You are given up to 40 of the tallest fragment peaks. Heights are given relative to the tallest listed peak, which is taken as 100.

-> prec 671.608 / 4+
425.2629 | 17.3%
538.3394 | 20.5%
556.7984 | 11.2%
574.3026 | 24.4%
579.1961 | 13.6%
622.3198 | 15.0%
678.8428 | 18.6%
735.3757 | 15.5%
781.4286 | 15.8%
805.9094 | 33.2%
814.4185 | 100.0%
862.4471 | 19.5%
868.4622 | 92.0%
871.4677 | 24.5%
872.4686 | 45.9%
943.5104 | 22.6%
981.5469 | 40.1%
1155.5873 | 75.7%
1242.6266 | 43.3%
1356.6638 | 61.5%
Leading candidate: VFQQALQGAIGTLNSC[Propionamide]LSNELHLR
Certainty: 0.90
Elemental formula: C116H191N35O36S
Calculated monoisotopic mass: 2682.3912 Da
Share of listed intensity explained: 91%
Cleavages seen: 13 of 23
Source protein: ATP synthase subunit b, chloroplastic (atpF, P56759)
Position in protein: 144-167
What each peak is: 425.2629 (y3); 538.3394 (y4); 574.3026 (b5); 678.8428 (y11²⁺); 735.3757 (y12²⁺); 781.4286 (y6); 805.9094 (y14-NH3²⁺); 814.4185 (y14²⁺); 862.4471 (y15-NH3²⁺); 868.4622 (y7); 872.4686 (b8); 943.5104 (b9); 981.5469 (y8); 1155.5873 (y9); 1242.6266 (y10); 1356.6638 (y11)

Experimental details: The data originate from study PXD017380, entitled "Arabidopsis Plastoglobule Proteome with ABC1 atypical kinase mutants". Material from Arabidopsis thaliana was analysed. The study asks how loss of ABC1 atypical kinases changes the protein composition of chloroplast plastoglobules and thylakoids in Arabidopsis. Wild type and null mutants abc1k1, abc1k3 and abc1k6 were grown on soil, and plastoglobule and thylakoid proteins were separated on two gels (biological replicates). Each lane was cut into gel slices and analysed by label-free LC-MS/MS. Sample details: strain: Col-0; time: 2.5 weeks growth; medium: soil, 16 hour photoperiod. Enzymatic digestion was performed using trypsin. What were the spectra measured on? Q Exactive.